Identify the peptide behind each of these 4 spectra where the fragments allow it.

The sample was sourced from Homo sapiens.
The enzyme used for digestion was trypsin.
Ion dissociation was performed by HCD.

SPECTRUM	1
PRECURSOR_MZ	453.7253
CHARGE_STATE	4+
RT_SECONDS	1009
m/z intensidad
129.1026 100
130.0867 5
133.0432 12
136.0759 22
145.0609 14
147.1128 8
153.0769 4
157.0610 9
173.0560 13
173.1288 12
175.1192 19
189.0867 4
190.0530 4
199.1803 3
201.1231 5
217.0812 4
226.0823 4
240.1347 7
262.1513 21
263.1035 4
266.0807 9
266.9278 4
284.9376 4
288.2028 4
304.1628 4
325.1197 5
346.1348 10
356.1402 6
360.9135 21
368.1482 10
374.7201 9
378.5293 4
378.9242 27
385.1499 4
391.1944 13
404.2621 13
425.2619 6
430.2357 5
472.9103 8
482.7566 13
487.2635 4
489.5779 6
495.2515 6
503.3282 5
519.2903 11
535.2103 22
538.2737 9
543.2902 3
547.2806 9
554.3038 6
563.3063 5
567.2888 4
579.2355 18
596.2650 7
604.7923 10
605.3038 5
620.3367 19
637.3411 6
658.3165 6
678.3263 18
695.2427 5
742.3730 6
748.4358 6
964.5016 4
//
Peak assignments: 175.1192 y1; 262.1513 y2; 391.1944 y3; 519.2903 y4; 620.3367 y5; 748.4358 y6; 374.7201 y6++; 964.5016 y8; 482.7566 y8++; 547.2806 y9++; 604.7923 y10++; 678.3263 y11++; 742.3730 y12++; 495.2515 y12+++; 173.0560 b1; 430.2357 y7-H2O++; 538.2737 y9-H2O++; 145.0609 a1
Proposed peptide: (carb)-EGVKFDESEKTKESR 0.99

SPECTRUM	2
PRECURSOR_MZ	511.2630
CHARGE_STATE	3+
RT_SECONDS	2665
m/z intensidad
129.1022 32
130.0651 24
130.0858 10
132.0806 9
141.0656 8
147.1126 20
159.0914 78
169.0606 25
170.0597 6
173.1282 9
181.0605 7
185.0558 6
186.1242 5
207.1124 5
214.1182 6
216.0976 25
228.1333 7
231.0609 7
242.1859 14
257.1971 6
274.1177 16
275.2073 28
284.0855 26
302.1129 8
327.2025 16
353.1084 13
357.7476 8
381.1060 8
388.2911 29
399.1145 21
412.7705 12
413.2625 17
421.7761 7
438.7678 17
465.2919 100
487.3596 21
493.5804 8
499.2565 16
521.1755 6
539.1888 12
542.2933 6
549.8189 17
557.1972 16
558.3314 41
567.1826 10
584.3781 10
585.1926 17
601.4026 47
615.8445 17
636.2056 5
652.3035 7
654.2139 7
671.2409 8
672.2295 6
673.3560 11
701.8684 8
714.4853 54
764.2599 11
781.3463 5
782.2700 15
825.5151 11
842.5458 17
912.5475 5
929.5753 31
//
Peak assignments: 147.1126 y1; 275.2073 y2; 388.2911 y3; 487.3596 y4; 601.4026 y5; 714.4853 y6; 357.7476 y6++; 842.5458 y7; 421.7761 y7++; 929.5753 y8; 465.2919 y8++; 558.3314 y9++; 615.8445 y10++; 673.3560 y11++; 701.8684 y12++; 129.1022 y1-H2O; 130.0858 y1-NH3; 257.1971 y2-H2O; 584.3781 y5-NH3; 825.5151 y7-NH3; 413.2625 y7-NH3++; 912.5475 y8-NH3; 549.8189 y9-NH3++; 169.0606 b2-H2O; 284.0855 b3-H2O; 399.1145 b4-H2O; 585.1926 b5-H2O; 672.2295 b6-H2O; 186.1242 int. NV-CO; 214.1182 int. NV; 216.0976 int. SQ; 228.1333 int. LN; 231.0609 int. DD; 242.1859 int. LK; 274.1177 int. WS; 302.1129 int. DW; 327.2025 int. LNV; 159.0914 immonium W
Proposed peptide: EGDDWSQLNVLKK 0.99

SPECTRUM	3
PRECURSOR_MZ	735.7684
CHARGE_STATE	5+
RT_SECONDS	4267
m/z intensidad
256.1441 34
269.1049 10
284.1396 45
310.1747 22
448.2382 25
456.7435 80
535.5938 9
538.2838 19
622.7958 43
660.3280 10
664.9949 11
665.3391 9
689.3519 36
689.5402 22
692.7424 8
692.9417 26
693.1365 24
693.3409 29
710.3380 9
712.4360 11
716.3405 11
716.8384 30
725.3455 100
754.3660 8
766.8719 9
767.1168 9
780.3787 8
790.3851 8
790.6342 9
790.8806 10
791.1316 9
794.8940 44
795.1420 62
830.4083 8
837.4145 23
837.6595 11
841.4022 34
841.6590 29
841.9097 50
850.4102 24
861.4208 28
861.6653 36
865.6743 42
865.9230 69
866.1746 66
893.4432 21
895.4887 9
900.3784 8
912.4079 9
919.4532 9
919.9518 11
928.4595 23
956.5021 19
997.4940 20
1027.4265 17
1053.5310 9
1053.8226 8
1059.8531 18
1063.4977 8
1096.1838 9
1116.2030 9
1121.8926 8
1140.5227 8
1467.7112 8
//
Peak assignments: 456.7435 y6++; 928.4595 y14++; 664.9949 y15+++; 780.3787 y18+++; 1467.7112 y23++; 692.7424 y27^5; 448.2382 y6-NH3++; 919.4532 y14-H2O++; 919.9518 y14-NH3++; 837.4145 b7-NH3; 692.9417 y27^5 isotope; 693.1365 y27^5 2nd isotope; 693.3409 y27^5 3rd isotope
Proposed peptide: TIPWLENRVPENTMHAMQQKLEDFRDYRR as its M+1 isotope 0.60

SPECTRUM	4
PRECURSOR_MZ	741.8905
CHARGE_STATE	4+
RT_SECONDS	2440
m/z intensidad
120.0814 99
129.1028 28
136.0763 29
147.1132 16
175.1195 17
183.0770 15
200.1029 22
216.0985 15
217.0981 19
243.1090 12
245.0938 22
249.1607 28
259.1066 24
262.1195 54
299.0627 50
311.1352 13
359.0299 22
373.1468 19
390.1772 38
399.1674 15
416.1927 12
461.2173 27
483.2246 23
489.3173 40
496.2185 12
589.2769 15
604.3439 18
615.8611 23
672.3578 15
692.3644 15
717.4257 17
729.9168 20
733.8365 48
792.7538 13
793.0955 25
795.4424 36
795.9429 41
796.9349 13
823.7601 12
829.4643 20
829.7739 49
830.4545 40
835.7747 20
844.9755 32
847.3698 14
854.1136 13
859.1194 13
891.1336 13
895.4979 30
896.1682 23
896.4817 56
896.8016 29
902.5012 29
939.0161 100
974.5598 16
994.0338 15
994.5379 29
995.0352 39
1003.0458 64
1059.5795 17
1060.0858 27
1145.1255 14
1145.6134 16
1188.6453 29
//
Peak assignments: 175.1195 y1; 489.3173 y4; 604.3439 y5; 717.4257 y6; 974.5598 y8; 615.8611 y10++; 729.9168 y12++; 795.4424 y13++; 844.9755 y14++; 895.4979 y15++; 939.0161 y16++; 1003.0458 y17++; 1059.5795 y18++; 1145.1255 y20++; 1188.6453 y21++; 792.7538 y21+++; 859.1194 y23+++; 262.1195 b2; 390.1772 b3; 461.2173 b4; 589.2769 b5; 847.3698 b8; 994.0338 y17-H2O++; 994.5379 y17-NH3++; 245.0938 b2-NH3; 373.1468 b3-NH3; 200.1029 int. QA; 216.0985 int. QS; 243.1090 int. NQ; 259.1066 int. SGN; 120.0814 immonium F; 793.0955 y21+++ isotope; 795.9429 y13++ isotope; 995.0352 y17-NH3++ isotope; 1060.0858 y18++ isotope
Proposed peptide: FNQAQSGNIQSTVMLDKQKELDSKVR 0.99